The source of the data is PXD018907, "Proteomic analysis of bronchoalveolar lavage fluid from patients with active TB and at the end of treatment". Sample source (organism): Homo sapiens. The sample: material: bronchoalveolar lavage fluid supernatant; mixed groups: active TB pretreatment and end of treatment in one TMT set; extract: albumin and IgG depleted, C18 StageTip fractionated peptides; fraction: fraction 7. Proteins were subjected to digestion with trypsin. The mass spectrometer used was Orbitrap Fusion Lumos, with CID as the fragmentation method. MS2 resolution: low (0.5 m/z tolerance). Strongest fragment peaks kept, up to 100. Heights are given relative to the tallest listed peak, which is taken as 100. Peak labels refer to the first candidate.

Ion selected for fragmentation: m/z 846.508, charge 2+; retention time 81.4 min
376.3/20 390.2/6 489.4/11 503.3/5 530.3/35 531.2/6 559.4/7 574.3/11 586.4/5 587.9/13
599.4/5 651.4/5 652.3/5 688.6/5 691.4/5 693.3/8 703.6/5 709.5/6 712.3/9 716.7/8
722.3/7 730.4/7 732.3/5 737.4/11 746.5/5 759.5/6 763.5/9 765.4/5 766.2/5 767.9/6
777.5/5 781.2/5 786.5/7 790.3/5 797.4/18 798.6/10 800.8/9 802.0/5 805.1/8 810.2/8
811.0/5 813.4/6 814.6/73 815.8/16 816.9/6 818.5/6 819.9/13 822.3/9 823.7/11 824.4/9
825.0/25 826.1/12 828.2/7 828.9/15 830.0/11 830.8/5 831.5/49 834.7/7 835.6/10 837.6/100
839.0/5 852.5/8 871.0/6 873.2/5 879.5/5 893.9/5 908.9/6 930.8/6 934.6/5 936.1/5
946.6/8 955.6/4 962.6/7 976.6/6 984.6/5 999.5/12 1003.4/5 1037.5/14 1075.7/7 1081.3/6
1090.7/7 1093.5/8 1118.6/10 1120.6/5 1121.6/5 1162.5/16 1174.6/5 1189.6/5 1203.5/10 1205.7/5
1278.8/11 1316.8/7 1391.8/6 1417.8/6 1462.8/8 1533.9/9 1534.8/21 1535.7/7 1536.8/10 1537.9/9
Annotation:
376.3: y1+
489.4: y2+
599.4: b5+
730.4: y4+
746.5: b6+
837.6: precursor-H2O++
946.6: y6+
962.6: b8+
1075.7: y7-H2O+
1090.7: b9+
1093.5: y7+
1203.5: b10+
1278.8: y10+
1316.8: b11+
1391.8: y11+
Plausible peptides:
* (tmt)-AIGGAFSEQILK(tmt) 0.99
PTMs: a TMT 6/10/11-plex tag on the N-terminus and a TMT 6/10/11-plex tag on K12; Formula: C72[13C]8H132N16[15N]2O21; Explained intensity: 22%; Protein: NADP-dependent malic enzyme (ME1, P48163); Residues: 381-392; Taxon: Homo sapiens; Measured neutral mass: 1691.001 Da; Peptide ends: one end was not made by the enzyme; Residues whose order the peaks leave open: G3-A5, S7-E8